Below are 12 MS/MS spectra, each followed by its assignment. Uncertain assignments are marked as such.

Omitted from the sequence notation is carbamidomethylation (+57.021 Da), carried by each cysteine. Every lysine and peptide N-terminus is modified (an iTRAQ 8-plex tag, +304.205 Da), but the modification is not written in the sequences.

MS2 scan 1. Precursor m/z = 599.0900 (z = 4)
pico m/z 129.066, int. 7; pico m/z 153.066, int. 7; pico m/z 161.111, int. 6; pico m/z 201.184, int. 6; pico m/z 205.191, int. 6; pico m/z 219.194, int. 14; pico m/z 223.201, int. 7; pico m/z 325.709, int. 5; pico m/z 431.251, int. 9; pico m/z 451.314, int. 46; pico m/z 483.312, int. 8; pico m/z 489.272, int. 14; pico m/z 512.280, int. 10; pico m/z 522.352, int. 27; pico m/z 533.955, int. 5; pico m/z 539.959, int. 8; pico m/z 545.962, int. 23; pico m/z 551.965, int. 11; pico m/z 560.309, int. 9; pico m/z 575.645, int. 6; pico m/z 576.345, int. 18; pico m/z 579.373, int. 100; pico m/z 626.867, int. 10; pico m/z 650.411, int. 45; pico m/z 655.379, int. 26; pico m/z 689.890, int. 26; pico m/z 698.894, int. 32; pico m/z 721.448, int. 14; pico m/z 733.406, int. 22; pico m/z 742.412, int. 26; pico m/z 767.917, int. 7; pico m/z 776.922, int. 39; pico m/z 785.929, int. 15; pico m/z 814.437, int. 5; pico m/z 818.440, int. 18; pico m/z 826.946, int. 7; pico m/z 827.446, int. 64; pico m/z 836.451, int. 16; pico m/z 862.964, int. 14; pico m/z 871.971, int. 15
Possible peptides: {"KLDADTGSSSTAAGAK selected as M+1": "99%"}
Modifications: only the fixed ones | Monoisotopic mass: 2391.3373 Da | Intensity explained: 77% | Bonds covered: 12 of 15 | Residues the ladder does not order: K1-D3, A4-D5
Interpreted peaks:
y3: 579.373
b11-H2O++: 827.446
y1: 451.314
y4: 650.411
b10-H2O++: 776.922
b8++: 698.894
y2: 522.352
b7++: 655.379
b9++: 742.412
b8-H2O++: 689.890
b9-H2O++: 733.406
b5++: 576.345
b11++: 836.451
b12++: 871.971
b10++: 785.929
b12-H2O++: 862.964
y5: 721.448
b6++: 626.867
b3++: 483.312
int AG: 129.066
y4++: 325.709

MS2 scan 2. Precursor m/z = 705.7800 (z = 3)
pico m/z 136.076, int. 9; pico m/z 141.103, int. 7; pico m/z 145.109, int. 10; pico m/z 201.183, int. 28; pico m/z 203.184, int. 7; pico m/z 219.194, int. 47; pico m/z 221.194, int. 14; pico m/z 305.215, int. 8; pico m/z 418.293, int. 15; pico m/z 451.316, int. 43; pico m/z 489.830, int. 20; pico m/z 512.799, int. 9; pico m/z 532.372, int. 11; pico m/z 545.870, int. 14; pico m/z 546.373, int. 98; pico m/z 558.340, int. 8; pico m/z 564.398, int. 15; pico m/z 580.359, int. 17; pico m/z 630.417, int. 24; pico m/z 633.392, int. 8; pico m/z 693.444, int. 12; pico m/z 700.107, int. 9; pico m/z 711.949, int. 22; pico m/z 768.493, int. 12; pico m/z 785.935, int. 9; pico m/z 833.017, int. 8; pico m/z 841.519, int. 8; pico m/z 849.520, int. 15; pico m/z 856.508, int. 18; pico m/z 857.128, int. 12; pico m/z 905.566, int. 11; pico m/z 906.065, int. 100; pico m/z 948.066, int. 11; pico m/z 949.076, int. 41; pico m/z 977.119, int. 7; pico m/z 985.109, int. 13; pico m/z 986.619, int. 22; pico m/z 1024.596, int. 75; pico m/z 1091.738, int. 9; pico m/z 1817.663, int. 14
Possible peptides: {"LQKLPAYIEK": "99%"}
Modifications: only the fixed ones | Monoisotopic mass: 2114.3231 Da | Precursor error: -2.3 ppm | Intensity explained: 39% | Bonds covered: 7 of 9 | Residues the ladder does not order: Q2-K3, P5-A6
Interpreted peaks:
y6: 1024.596
y1: 451.316
b6++: 630.417
b7++: 711.949
b3++: 489.830
y4: 856.508
y2: 580.359
y9++: 849.520
b1: 418.293
b8++: 768.493
y3: 693.444
p-NH3+++: 700.107
imm. Y: 136.076
y6++: 512.799
b4: 1091.738
b9++: 833.017
cleaved tag: 305.215

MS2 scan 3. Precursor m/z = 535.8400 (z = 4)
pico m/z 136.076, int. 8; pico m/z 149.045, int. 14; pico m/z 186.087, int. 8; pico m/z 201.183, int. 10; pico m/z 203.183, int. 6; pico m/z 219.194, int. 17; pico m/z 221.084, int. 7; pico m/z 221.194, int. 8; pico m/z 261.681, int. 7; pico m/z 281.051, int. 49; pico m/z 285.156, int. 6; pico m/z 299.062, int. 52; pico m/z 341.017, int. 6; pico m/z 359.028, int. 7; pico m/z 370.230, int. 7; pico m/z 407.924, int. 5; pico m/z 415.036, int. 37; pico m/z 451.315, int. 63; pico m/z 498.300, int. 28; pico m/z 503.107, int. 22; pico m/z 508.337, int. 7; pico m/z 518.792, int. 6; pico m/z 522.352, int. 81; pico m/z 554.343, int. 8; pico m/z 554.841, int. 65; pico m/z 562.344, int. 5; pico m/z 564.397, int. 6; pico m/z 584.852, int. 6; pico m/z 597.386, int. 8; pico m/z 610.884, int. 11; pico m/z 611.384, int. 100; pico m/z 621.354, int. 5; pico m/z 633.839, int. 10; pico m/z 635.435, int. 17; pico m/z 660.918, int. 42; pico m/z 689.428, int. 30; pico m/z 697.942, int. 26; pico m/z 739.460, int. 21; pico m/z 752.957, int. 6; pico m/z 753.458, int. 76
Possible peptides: {"KEELLVGQIAK": "99%"}
Modifications: only the fixed ones | Monoisotopic mass: 2139.3395 Da | Precursor error: -4.0 ppm | Intensity explained: 58% | Bonds covered: 8 of 10 | Residues the ladder does not order: K1-E3
Interpreted peaks:
b5++: 611.384
y2: 522.352
b8++: 753.458
b4++: 554.841
y1: 451.315
b6++: 660.918
b7++: 689.428
b3++: 498.300
y3: 635.435
int GQ: 186.087
y2++: 261.681
int VGQ: 285.156

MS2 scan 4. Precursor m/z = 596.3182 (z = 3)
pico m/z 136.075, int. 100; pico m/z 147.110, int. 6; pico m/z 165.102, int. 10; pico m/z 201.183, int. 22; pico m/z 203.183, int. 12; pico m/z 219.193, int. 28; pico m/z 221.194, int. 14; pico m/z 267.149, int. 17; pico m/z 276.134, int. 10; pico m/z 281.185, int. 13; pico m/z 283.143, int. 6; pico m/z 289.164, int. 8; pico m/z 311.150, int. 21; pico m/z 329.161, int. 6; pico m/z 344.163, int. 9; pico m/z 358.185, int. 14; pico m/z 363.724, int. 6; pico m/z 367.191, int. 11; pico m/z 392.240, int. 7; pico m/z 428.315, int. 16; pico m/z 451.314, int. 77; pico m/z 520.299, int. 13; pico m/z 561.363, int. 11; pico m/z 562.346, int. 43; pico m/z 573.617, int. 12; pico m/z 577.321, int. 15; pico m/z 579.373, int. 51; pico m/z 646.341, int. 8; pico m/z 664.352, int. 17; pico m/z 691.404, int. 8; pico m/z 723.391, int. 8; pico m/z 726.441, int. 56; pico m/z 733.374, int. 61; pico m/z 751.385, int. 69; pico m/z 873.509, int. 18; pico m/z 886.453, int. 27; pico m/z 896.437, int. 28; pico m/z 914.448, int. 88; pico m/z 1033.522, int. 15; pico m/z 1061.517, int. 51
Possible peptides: {"SQGSSYFFQK": "99%"}
Modifications: only the fixed ones | Monoisotopic mass: 1785.9511 Da | Precursor error: -10.3 ppm | Intensity explained: 77% | Bonds covered: 9 of 9 | Residues the ladder does not order: none
Interpreted peaks:
imm. Y: 136.075
b6: 914.448
y1: 451.314
b5: 751.385
b5-H2O: 733.374
y3: 726.441
y2: 579.373
b7: 1061.517
y2-NH3: 562.346
b6-H2O: 896.437
a6: 886.453
y4: 873.509
b4: 664.352
b3: 577.321
a7: 1033.522
b2: 520.299
y2-H2O: 561.363
int FQ: 276.134
a5: 723.391
b4-H2O: 646.341
b1: 392.240
y3++: 363.724

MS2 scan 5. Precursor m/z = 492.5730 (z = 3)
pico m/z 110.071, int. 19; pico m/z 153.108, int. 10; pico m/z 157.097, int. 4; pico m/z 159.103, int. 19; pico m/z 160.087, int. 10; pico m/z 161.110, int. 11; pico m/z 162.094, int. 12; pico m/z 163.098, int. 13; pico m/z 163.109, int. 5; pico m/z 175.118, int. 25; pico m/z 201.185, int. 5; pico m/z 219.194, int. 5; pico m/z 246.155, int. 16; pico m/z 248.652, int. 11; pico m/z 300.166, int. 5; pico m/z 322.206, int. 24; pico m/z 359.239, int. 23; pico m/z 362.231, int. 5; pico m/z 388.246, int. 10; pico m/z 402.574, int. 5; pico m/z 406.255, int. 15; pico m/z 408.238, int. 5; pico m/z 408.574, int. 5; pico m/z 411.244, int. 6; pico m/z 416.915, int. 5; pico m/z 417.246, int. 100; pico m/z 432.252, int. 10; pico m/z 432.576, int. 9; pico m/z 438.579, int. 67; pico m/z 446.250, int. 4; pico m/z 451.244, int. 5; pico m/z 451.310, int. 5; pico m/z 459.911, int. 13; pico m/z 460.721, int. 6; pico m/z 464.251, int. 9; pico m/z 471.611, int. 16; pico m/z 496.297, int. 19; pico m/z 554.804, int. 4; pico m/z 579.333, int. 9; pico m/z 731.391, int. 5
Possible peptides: {"TIS(+79.97)M(+15.99)M(+15.99)HLAR": "95%"}
Modifications: phosphorylation on S3, oxidation on M4 and oxidation on M5 | Monoisotopic mass: 1474.6980 Da | Precursor error: -0.6 ppm | Intensity explained: 27% | Bonds covered: 5 of 8 | Residues the ladder does not order: I2-M5
Interpreted peaks:
y1: 175.118
y3: 359.239
y4: 496.297
imm. H: 110.071
y2: 246.155
b1: 406.255
p-H3PO4+++: 459.911
y4++: 248.652
y5-CH4SO: 579.333

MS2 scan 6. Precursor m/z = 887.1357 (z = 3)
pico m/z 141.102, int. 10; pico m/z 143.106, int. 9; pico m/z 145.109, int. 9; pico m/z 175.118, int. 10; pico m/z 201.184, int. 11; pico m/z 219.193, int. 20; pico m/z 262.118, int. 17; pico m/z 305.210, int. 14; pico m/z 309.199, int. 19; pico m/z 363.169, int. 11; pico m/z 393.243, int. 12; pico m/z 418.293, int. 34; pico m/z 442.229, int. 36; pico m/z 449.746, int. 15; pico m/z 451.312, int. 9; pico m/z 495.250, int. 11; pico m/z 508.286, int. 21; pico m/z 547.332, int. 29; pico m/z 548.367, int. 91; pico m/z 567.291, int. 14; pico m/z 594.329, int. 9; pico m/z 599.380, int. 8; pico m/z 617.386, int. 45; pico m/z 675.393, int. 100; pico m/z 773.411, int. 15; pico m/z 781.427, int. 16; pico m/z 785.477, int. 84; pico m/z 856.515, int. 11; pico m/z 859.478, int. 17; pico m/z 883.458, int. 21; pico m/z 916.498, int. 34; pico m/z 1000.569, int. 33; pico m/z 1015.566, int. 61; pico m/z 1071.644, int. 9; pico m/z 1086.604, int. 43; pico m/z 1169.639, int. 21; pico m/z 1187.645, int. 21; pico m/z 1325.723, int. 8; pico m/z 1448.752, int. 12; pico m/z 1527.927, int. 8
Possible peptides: unknown

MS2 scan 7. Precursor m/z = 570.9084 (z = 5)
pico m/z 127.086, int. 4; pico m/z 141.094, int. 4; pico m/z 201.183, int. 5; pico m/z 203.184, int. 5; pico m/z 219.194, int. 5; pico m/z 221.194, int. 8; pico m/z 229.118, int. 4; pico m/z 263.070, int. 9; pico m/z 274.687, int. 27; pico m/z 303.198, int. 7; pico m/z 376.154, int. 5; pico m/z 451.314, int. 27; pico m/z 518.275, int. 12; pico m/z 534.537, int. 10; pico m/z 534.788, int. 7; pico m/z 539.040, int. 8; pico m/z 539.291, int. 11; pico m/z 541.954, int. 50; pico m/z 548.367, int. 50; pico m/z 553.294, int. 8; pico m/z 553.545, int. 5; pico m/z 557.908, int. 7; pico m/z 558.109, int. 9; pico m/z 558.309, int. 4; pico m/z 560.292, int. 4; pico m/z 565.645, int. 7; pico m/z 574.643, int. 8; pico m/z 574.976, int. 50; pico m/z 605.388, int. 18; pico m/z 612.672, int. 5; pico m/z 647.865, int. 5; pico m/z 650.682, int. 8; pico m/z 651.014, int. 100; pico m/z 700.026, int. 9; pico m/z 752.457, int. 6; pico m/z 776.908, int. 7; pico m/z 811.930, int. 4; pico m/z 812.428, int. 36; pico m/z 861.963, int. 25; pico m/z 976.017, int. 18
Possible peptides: {"NRKGDDEEAVIDM(+15.99)FGPK selected as M+1": "99%"}
Modifications: oxidation on M13 | Monoisotopic mass: 2848.5157 Da | Intensity explained: 82% | Bonds covered: 10 of 16 | Residues the ladder does not order: N1-D6
Interpreted peaks:
b12+++: 651.014
b9+++: 541.954
b10+++: 574.976
y2: 548.367
b9++: 812.428
y1: 451.314
y2++: 274.687
b10++: 861.963
y3: 605.388
b12++: 976.017
b8+++: 518.275
p-CH4SO^5 13C: 558.109
int DM(+15.99): 263.070
b13+++: 700.026
b8++: 776.908
y3++: 303.198
p-CH4SO^5: 557.908
y4: 752.457
b11+++: 612.672
b6++: 647.865
int IDM(+15.99): 376.154
p-CH4SO^5 13C2: 558.309
int ID: 229.118

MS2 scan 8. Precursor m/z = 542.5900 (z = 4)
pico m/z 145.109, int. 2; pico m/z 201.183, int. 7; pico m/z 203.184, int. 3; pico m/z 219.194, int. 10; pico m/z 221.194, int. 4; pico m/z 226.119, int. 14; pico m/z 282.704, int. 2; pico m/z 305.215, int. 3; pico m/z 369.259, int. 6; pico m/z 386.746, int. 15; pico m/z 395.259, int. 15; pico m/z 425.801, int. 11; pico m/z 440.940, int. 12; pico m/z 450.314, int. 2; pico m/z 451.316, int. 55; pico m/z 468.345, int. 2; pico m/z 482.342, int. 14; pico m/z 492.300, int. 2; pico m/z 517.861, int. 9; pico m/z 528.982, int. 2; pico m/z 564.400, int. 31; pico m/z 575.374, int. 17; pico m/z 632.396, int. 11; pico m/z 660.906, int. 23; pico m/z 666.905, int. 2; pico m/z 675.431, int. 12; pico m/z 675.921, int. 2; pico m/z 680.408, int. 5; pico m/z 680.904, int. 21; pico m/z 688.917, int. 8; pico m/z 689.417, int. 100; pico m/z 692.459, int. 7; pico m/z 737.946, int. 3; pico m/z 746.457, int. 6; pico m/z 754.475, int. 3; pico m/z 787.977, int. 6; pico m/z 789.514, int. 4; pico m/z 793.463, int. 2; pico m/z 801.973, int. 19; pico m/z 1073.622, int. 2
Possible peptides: {"KLLADNGGPQIK selected as M+1": "99%"}
Modifications: only the fixed ones | Monoisotopic mass: 2165.3300 Da | Intensity explained: 84% | Bonds covered: 11 of 11 | Residues the ladder does not order: none
Interpreted peaks:
b8++: 689.417
y1: 451.316
y2: 564.400
b7++: 660.906
b8-NH3++: 680.904
b10++: 801.973
b5++: 575.374
y4-NH3++: 386.746
y4++: 395.259
int PQ: 226.119
b3++: 482.342
y3-NH3: 675.431
b2++: 425.801
b6++: 632.396
b4++: 517.861
y3: 692.459
b1++: 369.259
b8-H2O++: 680.408
y4: 789.514
b9++: 737.946
cleaved tag: 305.215
b10-NH3++: 793.463
y2++: 282.704

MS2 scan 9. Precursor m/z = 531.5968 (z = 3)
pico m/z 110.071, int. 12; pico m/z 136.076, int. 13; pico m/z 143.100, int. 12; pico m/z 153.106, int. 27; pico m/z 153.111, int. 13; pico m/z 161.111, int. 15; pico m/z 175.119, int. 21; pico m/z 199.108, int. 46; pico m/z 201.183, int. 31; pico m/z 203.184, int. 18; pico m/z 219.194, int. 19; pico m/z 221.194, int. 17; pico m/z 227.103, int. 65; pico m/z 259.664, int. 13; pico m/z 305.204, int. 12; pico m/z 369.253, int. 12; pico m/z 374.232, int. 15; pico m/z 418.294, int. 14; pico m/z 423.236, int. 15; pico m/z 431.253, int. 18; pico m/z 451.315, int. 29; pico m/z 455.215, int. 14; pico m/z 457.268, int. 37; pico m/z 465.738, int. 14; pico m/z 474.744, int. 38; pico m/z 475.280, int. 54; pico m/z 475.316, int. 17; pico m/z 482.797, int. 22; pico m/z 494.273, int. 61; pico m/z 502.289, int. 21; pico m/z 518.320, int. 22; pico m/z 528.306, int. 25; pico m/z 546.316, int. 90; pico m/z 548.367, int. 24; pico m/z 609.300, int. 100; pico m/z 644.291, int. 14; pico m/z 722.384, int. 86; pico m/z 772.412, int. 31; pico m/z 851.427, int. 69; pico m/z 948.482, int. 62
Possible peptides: no reliable match

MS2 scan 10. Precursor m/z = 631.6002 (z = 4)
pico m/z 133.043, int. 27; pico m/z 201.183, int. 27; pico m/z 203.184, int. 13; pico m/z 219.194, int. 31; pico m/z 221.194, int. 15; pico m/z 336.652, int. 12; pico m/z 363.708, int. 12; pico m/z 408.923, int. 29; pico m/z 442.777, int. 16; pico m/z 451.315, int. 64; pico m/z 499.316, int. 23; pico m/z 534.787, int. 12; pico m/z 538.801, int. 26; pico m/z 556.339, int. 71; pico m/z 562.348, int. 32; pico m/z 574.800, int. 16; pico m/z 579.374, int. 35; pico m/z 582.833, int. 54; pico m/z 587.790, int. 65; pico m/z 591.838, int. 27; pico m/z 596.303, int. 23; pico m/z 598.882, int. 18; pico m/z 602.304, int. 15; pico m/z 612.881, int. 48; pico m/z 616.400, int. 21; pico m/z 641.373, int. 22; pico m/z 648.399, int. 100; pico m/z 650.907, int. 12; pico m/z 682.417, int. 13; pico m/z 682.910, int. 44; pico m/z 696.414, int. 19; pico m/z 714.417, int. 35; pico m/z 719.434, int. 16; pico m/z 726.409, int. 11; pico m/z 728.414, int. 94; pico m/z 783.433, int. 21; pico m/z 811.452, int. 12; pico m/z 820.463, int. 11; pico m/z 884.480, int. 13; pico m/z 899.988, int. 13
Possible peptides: {"M(+15.99)KINIACPSTGM(+15.99)QK": "99%"}
Modifications: oxidation on M1 and oxidation on M12 | Monoisotopic mass: 2522.3787 Da | Precursor error: -2.8 ppm | Intensity explained: 53% | Bonds covered: 11 of 13 | Residues the ladder does not order: M1-K2, P8-S9
Interpreted peaks:
b6++: 648.399
b7++: 728.414
b4++: 556.339
y1: 451.315
b5++: 612.881
y2: 579.374
y2-NH3: 562.348
imm. C(cam): 133.043
b3++: 499.316
y4: 783.433
b2++: 442.777
y4-CH4SO: 719.434
y5: 884.480
y3++: 363.708
b9-H2O++: 811.452
y7++: 534.787
y3: 726.409
b9++: 820.463

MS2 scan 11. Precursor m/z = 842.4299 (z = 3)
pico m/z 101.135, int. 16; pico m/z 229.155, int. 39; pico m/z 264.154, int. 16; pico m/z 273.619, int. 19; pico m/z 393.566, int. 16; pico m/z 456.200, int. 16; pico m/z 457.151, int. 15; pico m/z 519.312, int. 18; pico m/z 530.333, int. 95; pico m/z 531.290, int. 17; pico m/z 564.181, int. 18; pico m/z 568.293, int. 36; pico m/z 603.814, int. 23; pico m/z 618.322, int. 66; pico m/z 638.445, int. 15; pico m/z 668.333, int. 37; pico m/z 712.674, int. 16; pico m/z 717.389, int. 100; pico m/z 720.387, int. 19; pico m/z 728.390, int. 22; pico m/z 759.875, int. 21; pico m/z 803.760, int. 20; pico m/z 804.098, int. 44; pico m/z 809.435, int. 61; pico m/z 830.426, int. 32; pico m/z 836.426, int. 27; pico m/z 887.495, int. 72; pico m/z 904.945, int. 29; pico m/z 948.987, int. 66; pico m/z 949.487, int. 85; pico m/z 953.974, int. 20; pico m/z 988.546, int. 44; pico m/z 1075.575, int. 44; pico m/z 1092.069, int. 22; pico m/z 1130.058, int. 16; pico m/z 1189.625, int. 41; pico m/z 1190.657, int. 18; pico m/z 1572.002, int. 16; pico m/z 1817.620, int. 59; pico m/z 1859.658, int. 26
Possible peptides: {"RS(+79.97)PPLAEAENSTGIVSPSTAR selected as M+1": "98%"}
Modifications: phosphorylation on S2 | Monoisotopic mass: 2523.2637 Da | Intensity explained: 60% | Bonds covered: 11 of 20 | Residues the ladder does not order: R1-S2, P3-A6, G13-I14, P17-R21
Interpreted peaks:
y7: 717.389
b2-H3PO4: 530.333
y19++ 13C: 949.487
y9: 887.495
y19++: 948.987
y6: 618.322
p-H3PO4+++: 809.435
y10: 988.546
y11: 1075.575
y12: 1189.625
b9++: 668.333
b7++: 568.293
p-NH3+++: 836.426
b8++: 603.814
y15++: 759.875
y5: 531.290

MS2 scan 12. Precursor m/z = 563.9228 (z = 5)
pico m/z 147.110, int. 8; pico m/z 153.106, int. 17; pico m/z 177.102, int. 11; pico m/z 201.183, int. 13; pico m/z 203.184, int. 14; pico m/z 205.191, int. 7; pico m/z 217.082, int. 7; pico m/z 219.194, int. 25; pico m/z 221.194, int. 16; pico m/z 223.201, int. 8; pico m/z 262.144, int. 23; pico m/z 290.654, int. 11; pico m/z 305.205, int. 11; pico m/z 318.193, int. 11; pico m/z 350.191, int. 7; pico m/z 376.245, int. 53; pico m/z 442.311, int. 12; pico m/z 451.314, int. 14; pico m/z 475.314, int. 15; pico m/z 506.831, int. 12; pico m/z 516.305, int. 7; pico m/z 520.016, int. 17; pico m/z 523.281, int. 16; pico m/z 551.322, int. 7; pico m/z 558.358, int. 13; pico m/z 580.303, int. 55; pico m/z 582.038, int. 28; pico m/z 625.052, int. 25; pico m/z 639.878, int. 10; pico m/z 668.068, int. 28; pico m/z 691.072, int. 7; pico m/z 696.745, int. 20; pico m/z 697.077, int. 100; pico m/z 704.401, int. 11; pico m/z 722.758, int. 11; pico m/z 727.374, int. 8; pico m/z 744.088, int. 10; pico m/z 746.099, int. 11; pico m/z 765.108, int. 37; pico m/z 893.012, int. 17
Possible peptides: {"AM(+15.99)GFSEEADKLEKK": "99%"}
Modifications: oxidation on M2 | Monoisotopic mass: 2814.5872 Da | Precursor error: -3.4 ppm | Intensity explained: 61% | Bonds covered: 12 of 13 | Residues the ladder does not order: K10-L11
Interpreted peaks:
y10+++: 697.077
b3: 580.303
b1: 376.245
y12+++: 765.108
y7+++: 582.038
y9+++: 668.068
y8+++: 625.052
y5+++: 520.016
b2: 523.281
y1: 451.314
y6+++: 558.358
y2++: 442.311
y3++: 506.831
y11+++: 746.099
b4: 727.374
int SE: 217.082
b3-CH4SO: 516.305

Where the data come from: This one is from Phaeodactylum tricornutum. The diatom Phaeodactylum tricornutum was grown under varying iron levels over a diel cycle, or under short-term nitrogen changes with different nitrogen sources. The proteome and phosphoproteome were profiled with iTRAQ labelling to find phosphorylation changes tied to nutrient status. Instrument: LTQ Orbitrap Velos.